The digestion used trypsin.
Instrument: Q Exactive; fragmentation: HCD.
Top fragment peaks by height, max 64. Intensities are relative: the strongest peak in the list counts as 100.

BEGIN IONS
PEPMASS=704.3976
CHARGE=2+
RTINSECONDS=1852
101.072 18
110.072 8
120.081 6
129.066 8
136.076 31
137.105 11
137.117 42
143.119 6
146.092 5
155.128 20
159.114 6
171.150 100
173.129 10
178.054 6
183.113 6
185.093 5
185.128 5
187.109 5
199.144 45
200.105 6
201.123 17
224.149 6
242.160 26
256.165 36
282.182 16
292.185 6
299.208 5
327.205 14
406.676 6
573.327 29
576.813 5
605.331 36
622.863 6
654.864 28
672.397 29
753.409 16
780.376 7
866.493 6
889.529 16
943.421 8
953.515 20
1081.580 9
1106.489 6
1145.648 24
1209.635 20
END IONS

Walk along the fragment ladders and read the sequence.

The precursor ion (m/z 704.3976, charge 2+) has a neutral mass of 1406.781 Da.

y ladder, read from the C-terminal end, beginning with water plus a proton (19.018):
y1 155.128: +136.110 = K(+8.01)
y2 242.160: +87.032 = S
y ion 753.409: +511.249 = a gap (residues unknown)
y ion 866.493: +113.084 = L/I
y ion 953.515: +87.022 = S
y ion 1081.580: +128.065 = Q
y ion 1209.635: +128.055 = maybe Q, or A + G; order not shown
From the last y ion up to MH+: 198.15 = perhaps V + V

b series, N-terminal residue first, counted from a proton (1.007):
b2 199.144: +198.137 = perhaps V + V
b3 256.165: +57.021 = G
b4 327.205: +71.040 = A

These singly charged ions give only part of the sequence: [gap 198.137]GAQSL[gap 511.249]SK[Label:13C(6)15N(2)]. Read L as L or I.

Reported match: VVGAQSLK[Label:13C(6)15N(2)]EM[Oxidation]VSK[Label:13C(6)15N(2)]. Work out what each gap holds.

The gap of 198.137 is VV, calculated 198.137.
The gap of 511.249 is K[Label:13C(6)15N(2)]EM[Oxidation]V, calculated 511.256.
Whole peptide: calculated 1406.777 Da, measured 1406.781.

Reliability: firm
Matched peaks: Q immonium at 101.072, internal GA at 129.066, y1-H2O at 137.117, y1 at 155.128, internal VS-CO at 159.114, a2 at 171.150, internal SL-CO at 173.129, internal SL-H2O at 183.113, internal VS at 187.109, b2 at 199.144, internal AQ at 200.105, internal SL at 201.123, y2-H2O at 224.149, y2 at 242.160, b3 at 256.165, a4 at 299.208, b4 at 327.205, y11-CH4SO^2 at 573.327, y10^2 at 576.813, y11^2 at 605.331, y12-CH4SO^2 at 622.863, y12^2 at 654.864, parent-CH4SO^2 at 672.397, y6 at 753.409, y7 at 866.493, y8-CH4SO at 889.529, y8 at 953.515, y9 at 1081.580, y11-CH4SO at 1145.648, y11 at 1209.635